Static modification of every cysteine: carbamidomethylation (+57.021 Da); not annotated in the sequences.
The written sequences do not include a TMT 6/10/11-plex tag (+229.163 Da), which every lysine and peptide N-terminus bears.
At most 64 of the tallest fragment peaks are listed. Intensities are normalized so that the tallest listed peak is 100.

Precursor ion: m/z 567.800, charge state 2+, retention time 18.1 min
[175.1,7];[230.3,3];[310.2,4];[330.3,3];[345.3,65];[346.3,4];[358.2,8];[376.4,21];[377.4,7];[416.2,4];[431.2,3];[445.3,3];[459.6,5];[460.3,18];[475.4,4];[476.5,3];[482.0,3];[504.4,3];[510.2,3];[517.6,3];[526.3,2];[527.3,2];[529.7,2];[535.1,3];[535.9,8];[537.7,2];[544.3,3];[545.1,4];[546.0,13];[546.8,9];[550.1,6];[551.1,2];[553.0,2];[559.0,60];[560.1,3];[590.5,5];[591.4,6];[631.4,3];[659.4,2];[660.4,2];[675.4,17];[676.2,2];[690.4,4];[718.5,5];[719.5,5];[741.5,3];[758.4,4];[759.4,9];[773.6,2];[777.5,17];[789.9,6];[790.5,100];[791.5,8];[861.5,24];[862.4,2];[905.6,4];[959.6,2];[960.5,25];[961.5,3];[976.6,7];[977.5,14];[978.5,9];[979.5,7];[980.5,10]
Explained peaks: y1 +R 175.1 | y3 +AV 345.3 | y4 +D 460.3 | y6 +TE 690.4 | y7 +S 777.5 | b1 +Q 358.2 | b2 +S 445.3 | b4 +TE 675.4 | b5 +D 790.5 | b6 +A 861.5 | b7 +V 960.5 | y7-H2O 759.4 | a1 330.3 | p-H2O²⁺ 559.0 | b5 iso1 791.5 | b6 iso1 862.4 | b7 iso1 961.5
Sequence: QSTEDAVR - 99%
Calculated mass: 1133.5880 Da | Bond coverage: 6 of 7 | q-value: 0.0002 | Protein: Trafficking protein particle complex subunit 8 (TRAPPC8, Q9Y2L5) | Location: 1221-1228 | Taxon: Homo sapiens | Neutral mass: 1133.585 Da | Order not fixed by the main ion series: T3-E4

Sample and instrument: The analysed material came from Homo sapiens. The peptides result from digestion with trypsin. MS instrument: Orbitrap Fusion Lumos | fragmentation: CID. Fragment masses are of low resolution, good to about 0.5 m/z.